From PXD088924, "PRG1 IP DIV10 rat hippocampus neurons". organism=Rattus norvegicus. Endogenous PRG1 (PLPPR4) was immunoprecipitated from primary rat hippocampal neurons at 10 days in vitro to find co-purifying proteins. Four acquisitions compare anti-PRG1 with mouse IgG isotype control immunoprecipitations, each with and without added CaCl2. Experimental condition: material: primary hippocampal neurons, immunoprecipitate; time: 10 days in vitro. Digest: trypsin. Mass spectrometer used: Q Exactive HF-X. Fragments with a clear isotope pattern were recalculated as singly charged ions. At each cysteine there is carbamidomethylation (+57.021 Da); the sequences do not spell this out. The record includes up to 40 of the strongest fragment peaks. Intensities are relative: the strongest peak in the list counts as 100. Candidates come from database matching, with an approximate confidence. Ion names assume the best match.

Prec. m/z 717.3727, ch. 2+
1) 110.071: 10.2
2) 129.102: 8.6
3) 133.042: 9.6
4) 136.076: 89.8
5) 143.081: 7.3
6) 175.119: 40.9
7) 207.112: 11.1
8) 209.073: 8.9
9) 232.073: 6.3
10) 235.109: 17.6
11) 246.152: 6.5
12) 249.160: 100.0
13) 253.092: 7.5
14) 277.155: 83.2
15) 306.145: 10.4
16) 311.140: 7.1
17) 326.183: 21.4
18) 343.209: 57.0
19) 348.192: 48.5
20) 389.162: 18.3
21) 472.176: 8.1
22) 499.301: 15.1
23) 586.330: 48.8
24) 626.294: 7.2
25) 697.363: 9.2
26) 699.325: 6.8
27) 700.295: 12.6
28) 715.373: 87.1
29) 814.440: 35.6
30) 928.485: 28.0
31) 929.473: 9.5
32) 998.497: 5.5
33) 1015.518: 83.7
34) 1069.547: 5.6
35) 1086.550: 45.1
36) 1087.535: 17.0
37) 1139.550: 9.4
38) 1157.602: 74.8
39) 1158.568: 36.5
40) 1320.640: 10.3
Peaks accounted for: 175.119 y1 +R, 246.152 y2 +A, 343.209 y3 +P, 499.301 y5 +GV, 586.330 y6 +S, 715.373 y7 +E, 1086.550 y11, 1157.602 y12 +A, 1320.640 y13 +Y, 277.155 b2 +IY, 348.192 b3 +A, 326.183 y3-NH3, 697.363 y7-H2O, 1069.547 y11-NH3, 249.160 a2, 207.112 internal YA-CO, 235.109 internal YA, 136.076 Y immonium
Potential peptides:
  IYAGSNLESGVPAR - 40%
  IYGASNLESGVPAR - 35%
  other - 25%
These differ by one swap of neighbours.
Neutral mass: 1432.731 Da